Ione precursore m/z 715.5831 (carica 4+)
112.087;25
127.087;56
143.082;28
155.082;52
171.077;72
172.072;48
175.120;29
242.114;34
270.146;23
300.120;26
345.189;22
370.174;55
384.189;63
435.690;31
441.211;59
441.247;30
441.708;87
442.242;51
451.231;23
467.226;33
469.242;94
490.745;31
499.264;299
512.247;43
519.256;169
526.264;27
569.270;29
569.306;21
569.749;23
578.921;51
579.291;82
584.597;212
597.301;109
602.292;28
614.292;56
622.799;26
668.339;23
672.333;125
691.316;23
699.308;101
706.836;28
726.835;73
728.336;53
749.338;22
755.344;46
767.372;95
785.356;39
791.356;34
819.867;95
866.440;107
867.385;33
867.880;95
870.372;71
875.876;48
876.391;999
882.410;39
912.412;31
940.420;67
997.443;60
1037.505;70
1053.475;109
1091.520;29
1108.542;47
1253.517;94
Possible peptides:
* GPSGAVGAP(+15.99)GVNGAP(+15.99)GEAGRDGNPGNDGPP(+15.99)GR - likely, 70%
Observed mass: 2858.303 Da
Peak identities: 112.087: imm R-NH3 | 127.087: a2 | 143.082: int(P(+15.99)G-CO) | 155.082: b2 | 171.077: int(P(+15.99)G) | 172.072: int(NG) | 175.120: y1 | 242.114: b3 | 270.146: int(P(+15.99)GV) | 300.120: int(P(+15.99)GE) | 345.189: y3 | 370.174: b5 | 384.189: int(P(+15.99)GVN) | 441.211: int(P(+15.99)GVNG) | 441.247: a6 | 441.708: y9²⁺ | 442.242: y4 | 451.231: b6-H2O | 469.242: b6 | 499.264: y5 | 512.247: int(P(+15.99)GVNGA) | 526.264: b7 | 569.306: a8 | 579.291: b8-H2O | 584.597: y18³⁺ | 597.301: b8 | 614.292: y6 | 691.316: y14²⁺ | 726.835: y15²⁺ | 728.336: y7 | 767.372: b10 | 785.356: y8 | 791.356: y16²⁺ | 819.867: y17²⁺ | 866.440: b11 | 867.385: y18-H2O²⁺ | 867.880: y18-NH3²⁺ | 876.391: y18²⁺ | 882.410: y9 | 940.420: y20²⁺ | 997.443: y21²⁺ | 1037.505: b13 | 1053.475: y11 | 1091.520: b14-NH3 | 1108.542: b14

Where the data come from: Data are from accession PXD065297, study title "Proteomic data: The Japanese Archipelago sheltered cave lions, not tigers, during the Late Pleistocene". Modern bone powder (20 mg) incubated in 50 mM ammonium bicarbonate at 65 °C, BCA-quantified, 20 µg digested overnight with trypsin, C18 StageTip cleanup; nanoLC C18 15 cm column, 77-min gradient, Orbitrap DDA. Recorded for this sample: organism: Panthera leo; material: bone; setting: modern museum specimen; extract: ammonium bicarbonate extraction, trypsin digestion. Digested with trypsin. MS instrument: Orbitrap Exploris 480 | fragmentation: HCD.